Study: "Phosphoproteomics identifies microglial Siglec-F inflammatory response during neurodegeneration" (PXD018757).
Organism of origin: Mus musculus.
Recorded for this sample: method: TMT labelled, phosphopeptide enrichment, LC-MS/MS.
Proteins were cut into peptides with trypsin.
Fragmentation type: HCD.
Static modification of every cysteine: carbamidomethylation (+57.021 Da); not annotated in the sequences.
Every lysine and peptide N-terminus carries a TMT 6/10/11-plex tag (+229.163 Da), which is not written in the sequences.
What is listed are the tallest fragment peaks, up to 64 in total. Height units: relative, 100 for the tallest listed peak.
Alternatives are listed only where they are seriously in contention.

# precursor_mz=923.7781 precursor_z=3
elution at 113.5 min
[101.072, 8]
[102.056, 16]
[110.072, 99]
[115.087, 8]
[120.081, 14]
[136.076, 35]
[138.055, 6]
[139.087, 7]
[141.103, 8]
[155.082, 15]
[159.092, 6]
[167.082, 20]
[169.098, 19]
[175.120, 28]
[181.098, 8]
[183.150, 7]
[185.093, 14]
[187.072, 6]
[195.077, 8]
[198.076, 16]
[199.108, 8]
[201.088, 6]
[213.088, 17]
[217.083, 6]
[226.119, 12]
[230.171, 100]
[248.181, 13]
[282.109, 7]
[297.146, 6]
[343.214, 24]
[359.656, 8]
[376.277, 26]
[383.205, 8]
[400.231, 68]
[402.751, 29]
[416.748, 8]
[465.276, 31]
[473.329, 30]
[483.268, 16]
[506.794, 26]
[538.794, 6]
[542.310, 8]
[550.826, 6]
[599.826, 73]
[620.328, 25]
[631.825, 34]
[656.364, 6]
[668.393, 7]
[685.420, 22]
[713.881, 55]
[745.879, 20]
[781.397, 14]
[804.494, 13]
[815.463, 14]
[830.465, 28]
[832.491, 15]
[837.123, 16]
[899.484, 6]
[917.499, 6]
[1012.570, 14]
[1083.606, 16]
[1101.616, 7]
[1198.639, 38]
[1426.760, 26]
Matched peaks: 175.12 y1; 400.23 y3; 359.66 y5(2+); 685.42 b4; 343.21 b4(2+); 832.49 b5; 416.75 b5(2+); 465.28 b6(2+); 538.79 b7(2+); 631.83 b9(2+); 745.88 b11(2+); 781.40 b12(2+); 383.21 y3-NH3; 483.27 y4-H3PO4; 620.33 y5-H3PO4; 830.47 y7-H3PO4; 668.39 b4-NH3; 815.46 b5-NH3; 1198.64 b9-CH4SO; 1426.76 b11-CH4SO; 804.49 a5; 101.07 immonium Q; 102.06 immonium E; 110.07 immonium H; 120.08 immonium F; 230.17 intact tag
Possible sequences:
* RGIEFPM(+15.99)ADLDALS(+79.97)PIHT(+79.97)PQR: 99%
Theoretical neutral mass: 2768.2961 Da
Precursor error: +5.9 ppm
Matched intensity: 54%
Backbone bonds with an ion: 10 of 20
From protein: TOM1-like protein 2 (Tom1l2, Q5SRX1)
Residues: 147-167
Taxon: Mus musculus
Observed mass: 2768.312 Da
Order not shown by the fragments: R1-E4, A8-D9, L10-D11, L13-I16, H17-T18, P19-Q20